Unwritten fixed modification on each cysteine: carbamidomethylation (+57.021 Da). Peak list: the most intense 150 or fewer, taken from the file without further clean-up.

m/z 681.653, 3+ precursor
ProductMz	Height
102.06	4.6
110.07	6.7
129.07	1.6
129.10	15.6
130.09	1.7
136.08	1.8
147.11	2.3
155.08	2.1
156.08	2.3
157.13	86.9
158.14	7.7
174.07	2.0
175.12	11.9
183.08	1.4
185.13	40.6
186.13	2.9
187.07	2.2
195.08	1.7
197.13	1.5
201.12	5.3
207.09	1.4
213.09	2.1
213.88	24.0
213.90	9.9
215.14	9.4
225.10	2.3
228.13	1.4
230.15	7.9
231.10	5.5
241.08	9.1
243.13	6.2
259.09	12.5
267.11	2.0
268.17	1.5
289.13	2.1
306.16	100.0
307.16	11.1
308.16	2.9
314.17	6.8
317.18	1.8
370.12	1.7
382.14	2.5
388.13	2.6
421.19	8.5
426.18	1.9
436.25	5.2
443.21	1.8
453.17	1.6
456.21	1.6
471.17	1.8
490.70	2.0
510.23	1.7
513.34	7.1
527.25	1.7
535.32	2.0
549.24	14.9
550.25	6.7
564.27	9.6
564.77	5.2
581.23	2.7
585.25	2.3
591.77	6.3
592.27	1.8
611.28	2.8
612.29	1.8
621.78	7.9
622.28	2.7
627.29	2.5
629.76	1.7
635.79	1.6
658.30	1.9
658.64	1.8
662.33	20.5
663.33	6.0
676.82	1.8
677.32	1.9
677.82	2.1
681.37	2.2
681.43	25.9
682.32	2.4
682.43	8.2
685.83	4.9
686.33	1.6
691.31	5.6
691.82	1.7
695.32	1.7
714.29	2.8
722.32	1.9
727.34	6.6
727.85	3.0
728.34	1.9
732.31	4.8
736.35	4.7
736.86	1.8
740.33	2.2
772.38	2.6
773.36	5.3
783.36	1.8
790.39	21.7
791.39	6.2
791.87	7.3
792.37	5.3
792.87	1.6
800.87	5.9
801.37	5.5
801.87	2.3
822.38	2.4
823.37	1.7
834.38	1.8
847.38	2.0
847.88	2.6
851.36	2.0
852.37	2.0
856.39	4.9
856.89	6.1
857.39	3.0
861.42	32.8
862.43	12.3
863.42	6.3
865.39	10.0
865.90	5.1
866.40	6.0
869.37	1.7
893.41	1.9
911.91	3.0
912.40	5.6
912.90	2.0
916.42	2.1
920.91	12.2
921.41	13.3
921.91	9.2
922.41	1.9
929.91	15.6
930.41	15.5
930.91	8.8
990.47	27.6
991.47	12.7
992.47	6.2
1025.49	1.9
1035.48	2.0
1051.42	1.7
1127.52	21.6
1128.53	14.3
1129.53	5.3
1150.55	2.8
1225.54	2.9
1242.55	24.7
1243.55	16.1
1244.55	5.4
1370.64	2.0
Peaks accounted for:
mz,ion
175.12,y1 +R
306.16,y2 +M
421.19,y3 +D
549.24,y4 +Q
662.33,y5 +I
790.39,y6 +Q
861.42,y7 +A
990.47,y8 +E
1127.52,y9 +H
564.27,y9^2+
1242.55,y10 +N[+0.9840]
621.78,y10^2+
1370.64,y11 +K
685.83,y11^2+
736.35,y12^2+ +T
800.87,y13^2+ +E
865.39,y14^2+ +E
929.91,y15^2+ +E
185.13,b2 +AL
314.17,b3 +E
443.21,b4 +E
916.42,b8
527.25,b9^2+ +H
591.77,b10^2+ +E
627.29,b11^2+ +A
691.31,b12^2+ +Q
289.13,y2-NH3
772.38,y6-H2O
773.36,y6-NH3
676.82,y11-H2O^2+
677.32,y11-NH3^2+
727.34,y12-H2O^2+
791.87,y13-H2O^2+
856.39,y14-H2O^2+
856.89,y14-NH3^2+
920.91,y15-H2O^2+
1035.48,b9-H2O
157.13,a2
213.09,int. ET-H2O
215.14,int. LE-CO
230.15,int. TK
231.10,int. ET
241.08,int. EE-H2O
243.13,int. LE
259.09,int. EE
267.11,int. HE
370.12,int. EEE-H2O
382.14,int. N[+0.9840]HE
388.13,int. EEE
510.23,int. KN[+0.9840]HE
102.06,Imm-E
110.07,Imm-H
158.14,a2 13C
186.13,b2 13C
307.16,y2 13C
550.25,y4 13C
564.77,y9^2+ 13C
592.27,b10^2+ 13C
622.28,y10^2+ 13C
663.33,y5 13C
677.82,y11-NH3^2+ 13C
686.33,y11^2+ 13C
691.82,b12^2+ 13C
727.85,y12-H2O^2+ 13C
736.86,y12^2+ 13C
791.39,y6 13C
792.37,y13-H2O^2+ 13C
801.37,y13^2+ 13C
801.87,y13^2+ 13C2
857.39,y14-NH3^2+ 13C
862.43,y7 13C
863.42,y7 13C2
865.90,y14^2+ 13C
866.40,y14^2+ 13C2
921.41,y15-H2O^2+ 13C
921.91,y15-H2O^2+ 13C2
922.41,y15-H2O^2+ 13C3
930.41,y15^2+ 13C
930.91,y15^2+ 13C2
991.47,y8 13C
992.47,y8 13C2
1128.53,y9 13C
1129.53,y9 13C2
1243.55,y10 13C
1244.55,y10 13C2
Suggested sequence: ALEEETKN[+0.9840]HEAQIQDMR
Estimated probability: 0.99
Could also be: none
Modifications: deamidation on N8
Calculated monoisotopic mass: 2041.9375 Da
Backbone bonds with an ion: 15 of 16
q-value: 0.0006
Source protein: Myosin-10 (MYH10, P35580)
Observed mass: 2041.937 Da

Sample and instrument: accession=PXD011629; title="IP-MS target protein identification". Experimental condition: material: SDS-PAGE gel band of immunoprecipitate; treatment: immunoprecipitation with monoclonal antibody; extract: antibody pull-down, in-gel digest. Proteins were digested with trypsin. For these spectra the fragmentation method was HCD.